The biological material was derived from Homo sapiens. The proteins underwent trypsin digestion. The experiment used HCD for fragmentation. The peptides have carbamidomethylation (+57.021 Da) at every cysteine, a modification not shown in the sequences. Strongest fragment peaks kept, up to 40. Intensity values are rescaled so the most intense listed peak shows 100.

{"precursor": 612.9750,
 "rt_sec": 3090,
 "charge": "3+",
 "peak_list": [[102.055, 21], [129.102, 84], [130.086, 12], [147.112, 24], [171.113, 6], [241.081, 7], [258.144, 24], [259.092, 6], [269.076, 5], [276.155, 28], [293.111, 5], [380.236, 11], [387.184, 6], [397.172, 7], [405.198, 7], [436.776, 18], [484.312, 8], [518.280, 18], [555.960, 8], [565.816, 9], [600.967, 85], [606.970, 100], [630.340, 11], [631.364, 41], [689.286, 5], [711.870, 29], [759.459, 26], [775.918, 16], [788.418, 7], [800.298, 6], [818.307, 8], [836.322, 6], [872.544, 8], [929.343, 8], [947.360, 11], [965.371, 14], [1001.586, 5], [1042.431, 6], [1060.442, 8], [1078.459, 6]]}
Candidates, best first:
1) [Acetyl]-EDKYEEEIKLLEEK [almost certain]
Modified residues: acetylation on the N-terminus
Molecular formula: C81H129N17O31
Precursor error: -0.5 ppm
Intensity explained: 81%
Bonds covered: 13 of 13
Protein match: Tropomyosin beta chain (TPM2, P07951)
Residues: 218-231
Observed mass: 1835.903 Da
Fragment annotation: 102.06 is imm. E, 129.10 is y1-18, 130.09 is y1-17, 147.11 is y1, 258.14 is y2-18, 259.09 is a2, 269.08 is b2-18, 276.16 is y2, 293.11 is int YE, 380.24 is y6(2+), 387.18 is a3, 397.17 is b3-18, 405.20 is y3, 436.78 is y7(2+), 484.31 is int EIKL, 518.28 is y4, 555.96 is y13(3+), 565.82 is y9(2+), 606.97 is parent-18(3+), 630.34 is y10(2+), 631.36 is y5, 711.87 is y11(2+), 759.46 is y6, 775.92 is y12(2+), 836.32 is b6, 872.54 is y7, 947.36 is b7-18, 965.37 is b7, 1001.59 is y8, 1060.44 is b8-18, 1078.46 is b8